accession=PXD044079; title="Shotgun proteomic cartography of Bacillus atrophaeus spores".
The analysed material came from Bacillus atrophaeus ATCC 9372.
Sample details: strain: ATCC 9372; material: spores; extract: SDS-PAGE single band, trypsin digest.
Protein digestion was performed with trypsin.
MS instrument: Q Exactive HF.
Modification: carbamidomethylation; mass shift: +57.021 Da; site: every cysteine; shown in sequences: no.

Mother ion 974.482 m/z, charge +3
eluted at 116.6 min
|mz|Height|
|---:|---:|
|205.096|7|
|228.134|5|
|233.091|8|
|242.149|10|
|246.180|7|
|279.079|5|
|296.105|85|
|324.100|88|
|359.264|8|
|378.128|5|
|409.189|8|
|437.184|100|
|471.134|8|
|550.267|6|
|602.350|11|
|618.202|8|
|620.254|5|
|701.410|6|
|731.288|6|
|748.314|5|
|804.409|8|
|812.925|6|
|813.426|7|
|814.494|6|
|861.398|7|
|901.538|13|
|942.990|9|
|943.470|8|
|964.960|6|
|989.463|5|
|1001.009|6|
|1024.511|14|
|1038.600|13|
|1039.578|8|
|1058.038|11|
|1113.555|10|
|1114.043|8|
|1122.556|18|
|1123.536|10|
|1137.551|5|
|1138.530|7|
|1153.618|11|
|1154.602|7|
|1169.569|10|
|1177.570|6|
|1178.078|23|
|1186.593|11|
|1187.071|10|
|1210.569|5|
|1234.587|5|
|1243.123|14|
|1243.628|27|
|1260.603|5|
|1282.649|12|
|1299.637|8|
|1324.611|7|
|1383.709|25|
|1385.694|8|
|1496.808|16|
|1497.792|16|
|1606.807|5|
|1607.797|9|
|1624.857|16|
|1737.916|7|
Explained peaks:
437.184,b3
324.100,b2
296.105,a2
1243.628,y21(2+) iso1
1383.709,y12
1178.078,y20-17(2+)
1122.556,y19(2+)
1624.857,y14
1496.808,y13
1243.123,y21(2+)
901.538,y8
1038.600,y9
1282.649,y11
1153.618,y10
602.350,y5
1186.593,y20(2+)
1058.038,y18(2+)
1113.555,y19-18(2+)
242.149,int LQ
942.990,y16(2+)
1607.797,y14-17
359.264,y3
804.409,y14-17(2+)
1114.043,y19-17(2+)
409.189,a3
1737.916,y15
246.180,y2
813.426,y14(2+) iso1
550.267,b4
814.494,y7
701.410,y6
1177.570,y20-18(2+)
812.925,y14(2+)
378.128,int DDF
Leading candidate: CYLLQEDDFIQLTEDHSLVNELVK [high, 99%]
PTMs: only the fixed ones
Elemental formula: C129H201N31O44S
Calculated monoisotopic mass: 2920.4164 Da
Intensity explained: 74%
Cleavages seen: 19 of 23
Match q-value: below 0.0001
Protein: Phosphorylated protein phosphatase (BATR1942_05675, A0ABN3Z7X7)
Protein's organism: Bacillus atrophaeus